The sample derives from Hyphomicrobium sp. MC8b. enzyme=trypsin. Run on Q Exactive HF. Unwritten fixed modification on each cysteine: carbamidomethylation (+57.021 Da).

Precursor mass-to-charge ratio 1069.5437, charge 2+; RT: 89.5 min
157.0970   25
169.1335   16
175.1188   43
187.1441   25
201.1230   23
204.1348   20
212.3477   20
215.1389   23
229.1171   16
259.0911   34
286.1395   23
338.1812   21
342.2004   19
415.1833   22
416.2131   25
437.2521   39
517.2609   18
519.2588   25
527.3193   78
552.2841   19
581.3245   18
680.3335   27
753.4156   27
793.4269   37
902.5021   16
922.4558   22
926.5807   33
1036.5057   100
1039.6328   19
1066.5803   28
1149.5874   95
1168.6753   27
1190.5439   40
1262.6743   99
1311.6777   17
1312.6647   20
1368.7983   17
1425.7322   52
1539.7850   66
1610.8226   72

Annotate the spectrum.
[(157.10, "b2"), (175.12, "y1"), (201.12, "int. VE-CO"), (229.12, "int. VE"), (259.09, "int. EE"), (286.14, "b3"), (338.18, "y2"), (415.18, "b4"), (437.25, "y3"), (552.28, "y4"), (680.33, "y5"), (793.43, "y6"), (922.46, "y7"), (1036.51, "y8"), (1149.59, "y9"), (1262.67, "y10"), (1425.73, "y11"), (1539.79, "y12"), (1610.82, "y13")]

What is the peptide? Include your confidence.
1. GVEELANYLINEIQDVYR (99%)